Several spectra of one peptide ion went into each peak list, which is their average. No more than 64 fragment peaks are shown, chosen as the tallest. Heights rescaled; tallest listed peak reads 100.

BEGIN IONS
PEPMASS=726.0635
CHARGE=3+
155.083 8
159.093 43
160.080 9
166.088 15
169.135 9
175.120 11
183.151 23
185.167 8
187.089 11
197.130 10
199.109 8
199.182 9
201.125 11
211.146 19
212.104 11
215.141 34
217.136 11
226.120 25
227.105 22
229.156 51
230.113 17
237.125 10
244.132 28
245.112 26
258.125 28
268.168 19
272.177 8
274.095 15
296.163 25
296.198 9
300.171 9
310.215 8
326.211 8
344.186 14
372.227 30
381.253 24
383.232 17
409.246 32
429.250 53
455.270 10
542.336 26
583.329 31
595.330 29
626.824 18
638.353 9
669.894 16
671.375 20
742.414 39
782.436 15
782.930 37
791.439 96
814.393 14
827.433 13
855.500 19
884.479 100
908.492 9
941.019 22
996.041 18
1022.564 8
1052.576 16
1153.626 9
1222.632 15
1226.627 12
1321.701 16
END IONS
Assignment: Q[-17.0265]AILWQDLDRVLAEIGPQK
Probability correct: 99%
PTMs: cyclisation to pyroglutamate on Q1 | Monoisotopic mass: 2175.1688 Da | Explained intensity: 54%
Peak annotations: 155.08 -> a2, 159.09 -> immonium W, 226.12 -> internal PQ, 268.17 -> a3, 272.18 -> internal LW-CO, 296.16 -> b3, 300.17 -> internal LW, 372.23 -> y3, 381.25 -> a4, 409.25 -> b4, 429.25 -> y4, 542.34 -> y5, 595.33 -> b5, 669.89 -> y12²⁺, 671.38 -> y6, 742.41 -> y7, 782.44 -> y14-H2O²⁺, 782.93 -> y14-NH3²⁺, 791.44 -> y14²⁺, 855.50 -> y8, 884.48 -> y15²⁺, 941.02 -> y16²⁺, 1222.63 -> b10, 1321.70 -> b11

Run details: Sample species: Escherichia coli. Acquired with HCD fragmentation.